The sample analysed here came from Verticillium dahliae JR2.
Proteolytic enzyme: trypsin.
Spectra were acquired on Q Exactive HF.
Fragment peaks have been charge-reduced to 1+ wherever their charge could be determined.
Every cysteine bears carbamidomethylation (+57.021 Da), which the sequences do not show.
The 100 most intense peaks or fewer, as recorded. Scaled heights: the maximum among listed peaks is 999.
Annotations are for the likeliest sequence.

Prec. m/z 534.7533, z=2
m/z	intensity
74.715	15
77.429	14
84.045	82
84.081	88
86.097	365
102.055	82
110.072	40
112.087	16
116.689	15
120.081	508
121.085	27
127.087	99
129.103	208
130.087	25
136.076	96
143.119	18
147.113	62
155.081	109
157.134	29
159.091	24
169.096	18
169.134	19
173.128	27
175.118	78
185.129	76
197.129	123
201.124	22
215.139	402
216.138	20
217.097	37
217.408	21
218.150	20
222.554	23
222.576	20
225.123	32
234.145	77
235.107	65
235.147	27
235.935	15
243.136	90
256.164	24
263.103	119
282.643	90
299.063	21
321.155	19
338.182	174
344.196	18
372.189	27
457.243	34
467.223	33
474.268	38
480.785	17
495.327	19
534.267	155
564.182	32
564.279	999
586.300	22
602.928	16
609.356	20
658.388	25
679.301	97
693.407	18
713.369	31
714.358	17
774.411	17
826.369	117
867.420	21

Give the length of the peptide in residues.
8 residues long.

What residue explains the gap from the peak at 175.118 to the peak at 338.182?
Spacing 163.064 -> tyrosine (Y), residue mass 163.063.

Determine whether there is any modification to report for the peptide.
None.

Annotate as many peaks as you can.
564.279 is y4; 120.081 is Imm-F; 215.139 is a2; 86.097 is Imm-L/I; 338.182 is y2; 263.103 is FD internal; 826.369 is y6; 679.301 is y5; 136.076 is Imm-Y; 243.136 is b2; 282.643 is y4++; 102.055 is a1; 84.045 is Imm-E-H2O; 175.118 is y1; 235.107 is FD-CO internal; 467.223 is y3; 225.123 is b2-H2O; 121.085 is Imm-F isotope; 372.189 is b3-H2O; 321.155 is y2-NH3; 112.087 is Imm-R-NH3

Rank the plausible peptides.
ELFDPEYR 99%

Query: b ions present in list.
b2.

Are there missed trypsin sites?
No site was missed.